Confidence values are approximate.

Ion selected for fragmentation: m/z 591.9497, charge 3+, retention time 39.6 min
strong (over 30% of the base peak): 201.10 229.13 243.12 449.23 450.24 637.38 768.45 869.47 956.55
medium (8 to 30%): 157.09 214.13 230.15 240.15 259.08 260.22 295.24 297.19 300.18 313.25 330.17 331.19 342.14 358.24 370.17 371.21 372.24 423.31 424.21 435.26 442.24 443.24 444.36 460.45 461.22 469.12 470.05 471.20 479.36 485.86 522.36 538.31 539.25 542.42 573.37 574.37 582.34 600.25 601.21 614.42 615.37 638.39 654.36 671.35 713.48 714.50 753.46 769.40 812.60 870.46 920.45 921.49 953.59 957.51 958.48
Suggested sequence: NQVEEAFSTMDVYLK (0.99)
Mods: none
Elemental formula: C78H120N18O27S
Calculated monoisotopic mass: 1772.8291 Da
Mass error: -1.0 ppm
Matched intensity: 34%
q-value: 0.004
Observed mass: 1772.827 Da
Marked peaks:
  243.12 b2
  260.22 y2
  342.14 b3
  423.31 y3
  435.26 y7++
  444.36 b8-H2O++
  522.36 y4
  582.34 b5-H2O
  600.25 b5
  637.38 y5
  638.39 y5 13C
  654.36 b6-NH3
  671.35 b6
  768.45 y6
  769.40 y6 13C
  869.47 y7
  870.46 y7 13C
  956.55 y8
  957.51 y8 13C

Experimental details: Experimental condition: organism: enrichment culture (Acetobacterium wieringae and Comamonas sp.); material: cells; medium: H2/bicarbonate minimal medium; treatment: no isoprene; time: 10 days. The protease used was trypsin. Precursors were fragmented using HCD; instrument: Orbitrap Fusion Lumos. Low-resolution MS/MS; allow 0.5 m/z on fragment masses.